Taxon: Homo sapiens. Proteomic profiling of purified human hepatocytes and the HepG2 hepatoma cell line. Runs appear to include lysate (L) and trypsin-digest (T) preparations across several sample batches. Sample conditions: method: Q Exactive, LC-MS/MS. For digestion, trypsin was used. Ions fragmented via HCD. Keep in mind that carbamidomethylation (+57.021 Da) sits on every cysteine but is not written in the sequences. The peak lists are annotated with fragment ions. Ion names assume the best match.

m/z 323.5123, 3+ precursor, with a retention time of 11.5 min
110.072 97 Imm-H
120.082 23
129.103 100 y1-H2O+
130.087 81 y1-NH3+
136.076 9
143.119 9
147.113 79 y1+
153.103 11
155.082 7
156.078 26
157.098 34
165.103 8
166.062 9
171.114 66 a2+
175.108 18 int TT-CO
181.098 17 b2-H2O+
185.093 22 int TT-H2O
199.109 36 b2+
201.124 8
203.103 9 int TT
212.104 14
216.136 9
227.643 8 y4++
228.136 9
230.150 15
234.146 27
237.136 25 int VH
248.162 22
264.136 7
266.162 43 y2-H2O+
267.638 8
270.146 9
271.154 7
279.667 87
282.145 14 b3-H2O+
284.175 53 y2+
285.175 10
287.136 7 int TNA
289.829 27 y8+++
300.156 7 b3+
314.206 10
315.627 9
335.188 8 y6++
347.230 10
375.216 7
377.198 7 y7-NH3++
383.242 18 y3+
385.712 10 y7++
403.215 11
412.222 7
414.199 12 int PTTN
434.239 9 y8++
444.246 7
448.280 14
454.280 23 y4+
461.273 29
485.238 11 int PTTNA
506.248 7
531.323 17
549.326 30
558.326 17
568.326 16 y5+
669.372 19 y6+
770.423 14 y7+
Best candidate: TPTTNAVHK
Confidence in the match: very strong
Other possibilities: none
Calculated monoisotopic mass: 967.5087 Da; Explained intensity: 61%; Bonds covered: 8 of 8; Source protein: Mitochondrial amidoxime-reducing component 1 (MTARC1, Q5VT66); Residues: 140-148; Species: Homo sapiens